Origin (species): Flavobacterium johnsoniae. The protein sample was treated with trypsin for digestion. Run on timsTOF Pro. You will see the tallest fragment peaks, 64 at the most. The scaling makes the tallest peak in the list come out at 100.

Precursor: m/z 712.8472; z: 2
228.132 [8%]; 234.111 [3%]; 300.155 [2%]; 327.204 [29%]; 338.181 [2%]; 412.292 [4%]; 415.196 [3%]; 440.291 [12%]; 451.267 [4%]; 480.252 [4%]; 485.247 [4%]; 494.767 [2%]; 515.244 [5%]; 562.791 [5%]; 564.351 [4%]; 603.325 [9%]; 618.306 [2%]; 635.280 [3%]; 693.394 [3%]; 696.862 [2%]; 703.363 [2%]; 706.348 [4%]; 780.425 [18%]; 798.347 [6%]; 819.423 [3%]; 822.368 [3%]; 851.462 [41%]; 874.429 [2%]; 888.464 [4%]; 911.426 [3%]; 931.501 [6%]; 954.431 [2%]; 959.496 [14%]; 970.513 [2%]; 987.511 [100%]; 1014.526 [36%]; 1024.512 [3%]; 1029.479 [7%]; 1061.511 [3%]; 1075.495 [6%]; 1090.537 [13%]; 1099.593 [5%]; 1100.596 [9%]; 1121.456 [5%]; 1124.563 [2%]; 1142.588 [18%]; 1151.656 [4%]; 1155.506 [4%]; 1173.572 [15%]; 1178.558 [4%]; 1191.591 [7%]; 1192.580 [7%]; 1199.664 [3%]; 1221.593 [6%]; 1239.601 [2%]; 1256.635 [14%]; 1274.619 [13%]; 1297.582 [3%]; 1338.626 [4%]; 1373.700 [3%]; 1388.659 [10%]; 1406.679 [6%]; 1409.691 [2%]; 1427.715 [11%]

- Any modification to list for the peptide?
  No modifications to list.

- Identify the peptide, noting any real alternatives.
  ADLFRPSTAMTTN [0.99]

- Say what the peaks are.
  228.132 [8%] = ?; 234.111 [3%] = y2; 300.155 [2%] = b3; 327.204 [29%] = ?; 338.181 [2%] = ?; 412.292 [4%] = ?; 415.196 [3%] = ?; 440.291 [12%] = ?; 451.267 [4%] = ?; 480.252 [4%] = b9(2+); 485.247 [4%] = ?; 494.767 [2%] = ?; 515.244 [5%] = ?; 562.791 [5%] = ?; 564.351 [4%] = ?; 603.325 [9%] = b5; 618.306 [2%] = ?; 635.280 [3%] = ?; 693.394 [3%] = ?; 696.862 [2%] = ?; 703.363 [2%] = ?; 706.348 [4%] = ?; 780.425 [18%] = ?; 798.347 [6%] = ?; 819.423 [3%] = ?; 822.368 [3%] = y8; 851.462 [41%] = ?; 874.429 [2%] = ?; 888.464 [4%] = b8; 911.426 [3%] = ?; 931.501 [6%] = a9; 954.431 [2%] = ?; 959.496 [14%] = b9; 970.513 [2%] = ?; 987.511 [100%] = ?; 1014.526 [36%] = ?; 1024.512 [3%] = ?; 1029.479 [7%] = ?; 1061.511 [3%] = ?; 1075.495 [6%] = ?; 1090.537 [13%] = b10; 1099.593 [5%] = ?; 1100.596 [9%] = ?; 1121.456 [5%] = ?; 1124.563 [2%] = ?; 1142.588 [18%] = ?; 1151.656 [4%] = ?; 1155.506 [4%] = ?; 1173.572 [15%] = b11-18; 1178.558 [4%] = ?; 1191.591 [7%] = b11; 1192.580 [7%] = ?; 1199.664 [3%] = ?; 1221.593 [6%] = y11-17; 1239.601 [2%] = ?; 1256.635 [14%] = ?; 1274.619 [13%] = b12-18; 1297.582 [3%] = ?; 1338.626 [4%] = ?; 1373.700 [3%] = ?; 1388.659 [10%] = ?; 1406.679 [6%] = ?; 1409.691 [2%] = ?; 1427.715 [11%] = ?

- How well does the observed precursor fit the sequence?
  Theory gives m/z 712.8456; the error is then +2.3 ppm.

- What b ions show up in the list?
  b3, b5, b8, b9, b10 and b11.

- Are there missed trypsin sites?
  No.

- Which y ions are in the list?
  y2 and y8.